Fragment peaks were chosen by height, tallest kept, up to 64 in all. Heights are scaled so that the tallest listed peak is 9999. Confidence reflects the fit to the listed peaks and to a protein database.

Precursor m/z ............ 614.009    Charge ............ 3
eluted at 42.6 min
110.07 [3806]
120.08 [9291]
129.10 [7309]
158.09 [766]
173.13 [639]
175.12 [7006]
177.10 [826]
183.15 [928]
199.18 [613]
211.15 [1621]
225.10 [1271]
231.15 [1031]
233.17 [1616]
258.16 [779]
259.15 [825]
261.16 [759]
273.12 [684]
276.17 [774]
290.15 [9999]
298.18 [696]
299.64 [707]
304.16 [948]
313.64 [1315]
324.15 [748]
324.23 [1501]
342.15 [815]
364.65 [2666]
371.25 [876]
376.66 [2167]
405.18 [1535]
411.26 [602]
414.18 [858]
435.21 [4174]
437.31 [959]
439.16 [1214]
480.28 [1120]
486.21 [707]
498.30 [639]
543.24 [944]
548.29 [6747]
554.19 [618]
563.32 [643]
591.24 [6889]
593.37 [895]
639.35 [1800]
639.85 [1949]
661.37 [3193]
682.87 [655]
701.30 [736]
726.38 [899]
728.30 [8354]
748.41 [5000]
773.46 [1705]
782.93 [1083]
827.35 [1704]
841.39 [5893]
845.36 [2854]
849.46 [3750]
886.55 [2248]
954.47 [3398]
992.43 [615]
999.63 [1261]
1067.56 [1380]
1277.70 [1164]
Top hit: KFLSSPLLILHGEDDR
Chance of being right: 99%
Calculated monoisotopic mass: 1838.9890 Da | Matched intensity: 62% | Backbone bonds with an ion: 12 of 15 | Source protein: Protein ABHD12B (ABHD12B, Q7Z5M8) | Organism: Homo sapiens | Observed mass: 1839.005 Da | Order not shown by the fragments: K1-F2, P6-L7, G12-E13
Explained peaks:
290.15,y2
120.08,immonium F
728.30,y6
175.12,y1
591.24,y5
841.39,y7
110.07,immonium H
954.47,y8
364.65,y6++
886.55,b8
639.85,y11++ M+1
639.35,y11++
773.46,b7
211.15,internal-PL
233.17,internal-FL-CO
405.18,y3
324.23,internal-PLL
1067.56,y9
999.63,b9
439.16,internal-HGED
1277.70,y11
782.93,y14++
437.31,internal-PLLI
183.15,internal-PL-CO
726.38,y13++
371.25,b3-H2O
259.15,b2-NH3
258.16,b2-H2O
276.17,b2
158.09,y1-NH3
261.16,internal-FL
298.18,internal-SPL
273.12,y2-NH3
682.87,y12++
563.32,b5
411.26,internal-SPLL

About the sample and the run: The analysed material came from Homo sapiens. Peptide fragmentation: HCD.